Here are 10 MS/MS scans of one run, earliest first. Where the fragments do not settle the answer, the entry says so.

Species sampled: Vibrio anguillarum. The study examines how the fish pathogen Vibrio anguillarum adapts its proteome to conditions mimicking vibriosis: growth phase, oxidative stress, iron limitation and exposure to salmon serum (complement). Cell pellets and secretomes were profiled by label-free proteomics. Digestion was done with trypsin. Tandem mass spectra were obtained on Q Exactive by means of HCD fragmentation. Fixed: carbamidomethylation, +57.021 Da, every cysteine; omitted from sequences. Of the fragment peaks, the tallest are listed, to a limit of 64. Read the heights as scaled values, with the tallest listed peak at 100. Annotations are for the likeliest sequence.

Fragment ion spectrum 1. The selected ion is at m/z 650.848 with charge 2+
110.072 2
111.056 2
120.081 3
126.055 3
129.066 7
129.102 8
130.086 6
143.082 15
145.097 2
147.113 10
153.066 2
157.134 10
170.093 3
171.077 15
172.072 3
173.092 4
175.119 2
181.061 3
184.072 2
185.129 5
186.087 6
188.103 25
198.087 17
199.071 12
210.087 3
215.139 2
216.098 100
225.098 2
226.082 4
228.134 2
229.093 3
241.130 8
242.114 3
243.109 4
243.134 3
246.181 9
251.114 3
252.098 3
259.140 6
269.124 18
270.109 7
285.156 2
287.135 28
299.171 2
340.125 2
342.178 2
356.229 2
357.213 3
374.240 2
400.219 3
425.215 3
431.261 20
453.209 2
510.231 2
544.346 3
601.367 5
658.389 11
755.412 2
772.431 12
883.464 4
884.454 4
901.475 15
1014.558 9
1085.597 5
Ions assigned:
y_1-H2O	129.102
y_1-NH3	130.086
int TA-CO	145.097
y_1	147.113
int AI-CO	157.134
int NG	172.072
int TA	173.092
int AI	185.129
int GQ	186.087
a_2	188.103
b_2-H2O	198.087
b_2-NH3	199.071
int IE-CO	215.139
b_2	216.098
int QV	228.134
int NGG	229.093
int IE	243.134
y_2	246.181
a_3	259.140
b_3-H2O	269.124
b_3-NH3	270.109
int GQV	285.156
b_3	287.135
int IGQ	299.171
int NGGI	342.178
y_3-H2O	356.229
y_3-NH3	357.213
y_3	374.240
b_4	400.219
y_4	431.261
y_5	544.346
y_6	601.367
y_7	658.389
y_8-NH3	755.412
y_8	772.431
y_9-H2O	883.464
y_9-NH3	884.454
y_9	901.475
y_10	1014.558
y_11	1085.597
Putative peptide: NTAIENGGIGQVK [high, 99%]
Chemical formula: C54H93N17O20 | Calculated mass: 1299.6783 Da | Bonds covered: 11 of 12 | Protein: Thioredoxin peroxidase (DYL72_11195, A0A191W1Y9)

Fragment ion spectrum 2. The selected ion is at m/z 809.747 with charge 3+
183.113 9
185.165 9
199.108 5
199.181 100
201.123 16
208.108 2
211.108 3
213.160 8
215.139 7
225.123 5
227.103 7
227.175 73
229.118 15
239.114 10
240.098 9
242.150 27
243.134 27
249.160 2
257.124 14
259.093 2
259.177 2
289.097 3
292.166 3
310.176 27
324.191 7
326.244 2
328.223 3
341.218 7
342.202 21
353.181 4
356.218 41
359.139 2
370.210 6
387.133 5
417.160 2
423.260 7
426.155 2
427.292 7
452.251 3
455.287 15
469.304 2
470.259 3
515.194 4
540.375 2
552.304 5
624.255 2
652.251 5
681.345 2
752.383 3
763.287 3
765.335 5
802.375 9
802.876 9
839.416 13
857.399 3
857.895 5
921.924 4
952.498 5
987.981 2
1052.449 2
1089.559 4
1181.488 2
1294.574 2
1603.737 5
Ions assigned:
int IS-H2O	183.113
int VL-CO	185.165
int PE-CO	199.108
a_2	199.181
int IS	201.123
int EV-H2O	211.108
int VL	213.160
int LE-CO	215.139
int LE-H2O	225.123
int PE	227.103
b_2	227.175
int EV	229.118
int LQ	242.150
int LE	243.134
int QQ	257.124
int EE	259.093
int CQ	289.097
y_2-H2O	292.166
y_2	310.176
int LEV-H2O	324.191
a_3	328.223
int VLQ	341.218
int LEV	342.202
b_3	356.218
int LQQ	370.210
int PEC	387.133
int SAEE	417.160
y_3	423.260
int CQH	426.155
a_4	427.292
b_4	455.287
int EVLQ	470.259
int QPEC	515.194
y_4	552.304
int PECQH	652.251
y_5	681.345
y_6	752.383
int PECQHI	765.335
y_13++	802.375
y_13++ isotope	802.876
y_7	839.416
y_14-H2O++	857.399
y_14-NH3++	857.895
y_15-NH3++	921.924
y_8	952.498
y_9	1089.559
y_13	1603.737
Putative peptide: ILEVLQQPECQHISAEELYK [high, 99%]
Chemical formula: C107H171N27O35S | Calculated mass: 2426.2152 Da | Bonds covered: 12 of 19 | Protein: Ferric uptake regulation protein (fur, A0A289GDQ0)

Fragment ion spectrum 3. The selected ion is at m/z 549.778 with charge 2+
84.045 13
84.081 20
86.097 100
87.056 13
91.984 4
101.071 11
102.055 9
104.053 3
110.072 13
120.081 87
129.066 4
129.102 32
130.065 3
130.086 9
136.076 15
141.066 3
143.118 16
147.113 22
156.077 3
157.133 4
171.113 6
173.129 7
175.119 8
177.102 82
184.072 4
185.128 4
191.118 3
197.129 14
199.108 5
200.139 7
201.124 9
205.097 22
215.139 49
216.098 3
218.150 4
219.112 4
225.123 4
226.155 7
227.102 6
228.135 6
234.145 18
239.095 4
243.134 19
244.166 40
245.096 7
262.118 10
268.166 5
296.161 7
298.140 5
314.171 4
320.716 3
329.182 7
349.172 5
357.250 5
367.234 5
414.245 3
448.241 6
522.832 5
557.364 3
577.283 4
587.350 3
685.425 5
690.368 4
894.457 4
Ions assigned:
immonium E-H2O	84.045
immonium K-NH3	84.081
immonium L/I	86.097
immonium E	102.055
immonium F	120.081
y_1-H2O	129.102
y_1-NH3	130.086
y_1	147.113
a_2	177.102
b_2	205.097
y_2	234.145
b_3	262.118
y_3	349.172
y_4	448.241
y_5	577.283
y_6	690.368
y_8	894.457
Putative peptide: GFGFLEVDSK [high, 99%]
Chemical formula: C51H75N11O16 | Calculated mass: 1097.5393 Da | Bonds covered: 8 of 9 | Protein: Exoribonuclease 2 (rnb, A0A289GH07)
Probable co-eluting peptide: ELAVQSLLPK, charge 2, m/z 549.33; its peaks: b_2 243.134, y_2 244.166, b_3 314.171, y_3 357.250, y_5 557.364, y_6 685.425

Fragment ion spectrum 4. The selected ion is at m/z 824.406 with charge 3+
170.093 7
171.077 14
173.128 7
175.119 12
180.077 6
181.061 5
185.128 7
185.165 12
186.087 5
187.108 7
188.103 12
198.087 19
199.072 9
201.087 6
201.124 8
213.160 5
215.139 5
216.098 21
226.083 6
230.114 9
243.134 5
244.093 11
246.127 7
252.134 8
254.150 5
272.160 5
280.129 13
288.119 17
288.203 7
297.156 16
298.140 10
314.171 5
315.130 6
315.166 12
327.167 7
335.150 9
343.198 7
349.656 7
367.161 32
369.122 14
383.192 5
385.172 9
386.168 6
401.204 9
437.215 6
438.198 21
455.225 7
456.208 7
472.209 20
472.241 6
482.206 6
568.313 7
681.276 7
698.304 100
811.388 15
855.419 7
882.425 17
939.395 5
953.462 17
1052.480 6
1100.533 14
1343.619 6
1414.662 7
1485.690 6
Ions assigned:
int LS-CO	173.128
y_1	175.119
int AL	185.128
int AN	186.087
int SV	187.108
a_2	188.103
b_2-H2O	198.087
b_2-NH3	199.072
int AE	201.087
int LS	201.124
int EI-CO	215.139
b_2	216.098
int NE-H2O	226.083
int EI	243.134
int NE	244.093
int SAL-H2O	254.150
int SAL	272.160
int SAE	288.119
b_3-H2O	297.156
b_3-NH3	298.140
int AEI	314.171
int ANE	315.130
b_3	315.166
y_2	335.150
int ALSA	343.198
y_5++	349.656
b_4-NH3	385.172
int AANE	386.168
int LSAE	401.204
b_5-H2O	455.225
b_5-NH3	456.208
y_3	472.209
b_6-H2O	568.313
y_5-NH3	681.276
y_5	698.304
y_6	811.388
b_9-H2O	855.419
y_7	882.425
y_8	953.462
y_9	1100.533
y_11	1343.619
y_12	1414.662
y_13	1485.690
Putative peptide: QSVSALSAEIAANEFAAIPEHCR [high, 99%]
Chemical formula: C105H167N31O36S | Calculated mass: 2470.1911 Da | Bonds covered: 13 of 22 | Protein: Glycine dehydrogenase (decarboxylating) (gcvP, A0AAW4AYF6)

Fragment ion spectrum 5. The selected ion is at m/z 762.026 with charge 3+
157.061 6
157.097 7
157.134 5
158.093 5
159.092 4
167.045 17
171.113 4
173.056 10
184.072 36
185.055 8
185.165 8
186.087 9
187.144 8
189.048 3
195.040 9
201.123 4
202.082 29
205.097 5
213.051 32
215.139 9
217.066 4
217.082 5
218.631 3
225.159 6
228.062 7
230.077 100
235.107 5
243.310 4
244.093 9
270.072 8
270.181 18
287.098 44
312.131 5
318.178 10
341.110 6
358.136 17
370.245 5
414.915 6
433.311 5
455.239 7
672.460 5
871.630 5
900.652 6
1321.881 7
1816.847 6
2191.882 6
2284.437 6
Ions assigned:
int GV	157.097
int LG	171.113
int DG	173.056
int IT-CO	187.144
a_2	202.082
b_2-NH3	213.051
int IT	215.139
int TD	217.082
b_2	230.077
int DGA	244.093
b_3-NH3	270.072
int LGV	270.181
b_3	287.098
y_3	318.178
b_4-NH3	341.110
b_4	358.136
y_4	455.239
Putative peptide: NDGALGVITDFTDIM[+15.9949]SYHGNK [fairly high, 90%]
Chemical formula: C98H150N26O35S | Calculated mass: 2283.0478 Da | Bonds covered: 5 of 20 | Protein: Porin OmpU (ompU, A0ABD4QS01)

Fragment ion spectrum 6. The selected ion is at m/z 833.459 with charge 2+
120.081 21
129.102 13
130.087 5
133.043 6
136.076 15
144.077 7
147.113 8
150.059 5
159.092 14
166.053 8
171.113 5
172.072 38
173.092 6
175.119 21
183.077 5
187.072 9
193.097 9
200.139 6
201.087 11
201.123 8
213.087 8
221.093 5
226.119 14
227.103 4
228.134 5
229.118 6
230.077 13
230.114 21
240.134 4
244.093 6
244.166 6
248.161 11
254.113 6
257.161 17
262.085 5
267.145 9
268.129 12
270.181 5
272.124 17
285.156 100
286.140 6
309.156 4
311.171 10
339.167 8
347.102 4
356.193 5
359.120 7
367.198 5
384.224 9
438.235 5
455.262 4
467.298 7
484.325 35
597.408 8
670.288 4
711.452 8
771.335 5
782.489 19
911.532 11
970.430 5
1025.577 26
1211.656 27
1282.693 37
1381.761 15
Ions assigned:
a_2	144.077
immonium W	159.092
int GL	171.113
b_2	172.072
int EA-CO	173.092
y_1	175.119
int EA-H2O	183.077
int NL-CO	200.139
int EA	201.087
int NL	228.134
int NE	244.093
a_3	257.161
b_3-H2O	267.145
b_3-NH3	268.129
int GLV	270.181
b_3	285.156
b_4-NH3	367.198
b_4	384.224
b_5-NH3	438.235
b_5	455.262
y_4-NH3	467.298
y_4	484.325
y_5	597.408
y_6	711.452
y_7	782.489
y_8	911.532
y_9	1025.577
y_10	1211.656
y_11	1282.693
y_12	1381.761
Putative peptide: NGLVAWNEANLPLVR [high, 99%]
Chemical formula: C75H120N22O21 | Calculated mass: 1664.8998 Da | Bonds covered: 11 of 14

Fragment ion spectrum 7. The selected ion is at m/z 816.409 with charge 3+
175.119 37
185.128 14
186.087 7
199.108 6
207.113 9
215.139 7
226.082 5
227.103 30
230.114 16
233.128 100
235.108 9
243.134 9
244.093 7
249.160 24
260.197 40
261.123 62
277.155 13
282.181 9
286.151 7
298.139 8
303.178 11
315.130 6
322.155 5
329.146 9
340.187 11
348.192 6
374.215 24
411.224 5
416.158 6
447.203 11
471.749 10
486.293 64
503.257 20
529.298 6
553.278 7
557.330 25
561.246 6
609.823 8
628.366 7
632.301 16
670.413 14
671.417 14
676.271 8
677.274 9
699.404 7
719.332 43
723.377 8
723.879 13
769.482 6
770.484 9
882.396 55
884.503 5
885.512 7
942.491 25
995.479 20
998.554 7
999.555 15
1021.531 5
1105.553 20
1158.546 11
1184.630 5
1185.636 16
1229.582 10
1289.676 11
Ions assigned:
y_1	175.119
y_2-NH3	286.151
y_2	303.178
int ANE	315.130
int EAQ	329.146
int YLA	348.192
y_3	374.215
b_9++	471.749
y_4	503.257
b_5	529.298
b_10++	553.278
b_11++	609.823
b_6	628.366
y_5	632.301
b_7	699.404
y_6	719.332
y_7	882.396
b_9	942.491
y_8	995.479
b_10	1105.553
y_9	1158.546
y_10	1229.582
b_12	1289.676
Putative peptide: KGTLEVANEYLAYLYSEEAQR [high, 99%]
Chemical formula: C109H167N27O37 | Calculated mass: 2446.2016 Da | Bonds covered: 15 of 20
Probable co-eluting peptide: ALPYWNDVIAPEIK, charge 2, m/z 814.94; its peaks: b_2 185.128, y_2 260.197, b_3 282.181, y_4 486.293, y_5 557.330, y_6 670.413, y_7 769.482, y_8 884.503, y_9 998.554, y_10 1184.630

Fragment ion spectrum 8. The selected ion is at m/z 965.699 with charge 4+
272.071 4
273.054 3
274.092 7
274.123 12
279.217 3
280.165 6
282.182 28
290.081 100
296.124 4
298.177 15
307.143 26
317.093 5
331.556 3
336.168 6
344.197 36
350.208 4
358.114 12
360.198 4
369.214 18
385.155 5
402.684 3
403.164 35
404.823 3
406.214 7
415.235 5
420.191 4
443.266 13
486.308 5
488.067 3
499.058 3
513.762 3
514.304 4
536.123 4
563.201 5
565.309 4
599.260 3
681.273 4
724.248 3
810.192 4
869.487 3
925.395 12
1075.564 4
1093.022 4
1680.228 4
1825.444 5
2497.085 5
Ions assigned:
b_2-H2O	272.071
int LC	274.123
int SPL-H2O	280.165
int PLA	282.182
b_2	290.081
int SPL	298.177
y_2	307.143
int PHT	336.168
int PFV	344.197
int SPLA	369.214
b_3-H2O	385.155
b_3	403.164
y_3	406.214
int APFV	415.235
int PFVV	443.266
int PFVVA	514.304
b_4	563.201
y_5	681.273
y_7	925.395
Putative peptide: CELCSSESPLAPFVVAPHTMVTVDHAVMLCDVCK [low, 60%]

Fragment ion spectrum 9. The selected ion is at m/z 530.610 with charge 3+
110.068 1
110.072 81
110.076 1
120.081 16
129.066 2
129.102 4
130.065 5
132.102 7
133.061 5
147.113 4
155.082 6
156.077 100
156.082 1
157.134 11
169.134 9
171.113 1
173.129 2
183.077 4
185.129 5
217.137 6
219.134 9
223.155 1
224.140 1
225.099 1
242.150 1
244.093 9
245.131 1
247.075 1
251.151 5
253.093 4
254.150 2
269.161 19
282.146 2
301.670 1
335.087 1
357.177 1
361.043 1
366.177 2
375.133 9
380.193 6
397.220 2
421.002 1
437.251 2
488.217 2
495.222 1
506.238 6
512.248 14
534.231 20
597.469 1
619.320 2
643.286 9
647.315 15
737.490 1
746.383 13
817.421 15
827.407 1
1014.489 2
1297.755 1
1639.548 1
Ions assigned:
immonium H	110.072
y_1	156.077
int AL-CO	157.134
int AV	171.113
b_2-NH3	183.077
int AL	185.129
int LM-CO	217.137
int DH-CO	225.099
int QL	242.150
int DQ	244.093
int LM	245.131
int MD	247.075
y_2-H2O	251.151
int DH	253.093
y_2	269.161
b_3-NH3	282.146
int DQL	357.177
int DHL	366.177
int MDQ	375.133
y_3-NH3	380.193
y_3	397.220
int LMDQ	488.217
y_4-NH3	495.222
y_4	512.248
b_5-NH3	534.231
y_5	643.286
b_6-NH3	647.315
b_7-NH3	746.383
b_8-NH3	817.421
y_7	827.407
Putative peptide: QAVDHLVALMDQLH [fairly high, 90%]
Chemical formula: C69H112N20O21S | Calculated mass: 1588.8032 Da | Bonds covered: 6 of 13 | Protein: Phosphocarrier protein HPr (DYL72_12465, A0A191W2J9)

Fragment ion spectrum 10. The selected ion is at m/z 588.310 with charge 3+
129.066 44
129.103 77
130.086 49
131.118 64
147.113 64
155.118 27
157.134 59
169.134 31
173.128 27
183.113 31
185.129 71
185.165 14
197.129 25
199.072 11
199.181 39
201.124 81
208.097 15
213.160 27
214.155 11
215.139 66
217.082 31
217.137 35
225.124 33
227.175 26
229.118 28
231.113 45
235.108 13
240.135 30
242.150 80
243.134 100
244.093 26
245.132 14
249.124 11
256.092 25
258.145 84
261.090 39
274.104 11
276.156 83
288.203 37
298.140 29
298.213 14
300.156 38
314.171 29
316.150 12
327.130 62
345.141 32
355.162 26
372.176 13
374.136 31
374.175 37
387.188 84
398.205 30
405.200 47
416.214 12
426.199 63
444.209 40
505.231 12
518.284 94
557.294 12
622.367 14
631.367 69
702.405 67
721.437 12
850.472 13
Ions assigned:
b_2	129.066
y_1-H2O	129.103
y_1-NH3	130.086
y_1	147.113
b_3	244.093
int GDT-H2O	256.092
y_2-H2O	258.145
int GDT	274.104
y_2	276.156
int DTV-H2O	298.140
int LAL	298.213
int DLA	300.156
int DTV	316.150
b_4-H2O	327.130
b_4	345.141
int LEE	372.176
y_3-H2O	387.188
y_3	405.200
a_5	416.214
b_5-H2O	426.199
b_5	444.209
int IEFD	505.231
y_4	518.284
b_6	557.294
y_5	631.367
y_6	702.405
Putative peptide: AGDTVIEFDLALLEEK [high, 99%]
Chemical formula: C79H127N17O28 | Calculated mass: 1761.9036 Da | Bonds covered: 11 of 15 | Protein: PTS system glucose-specific EIIA component (crr, A0A191W2J5)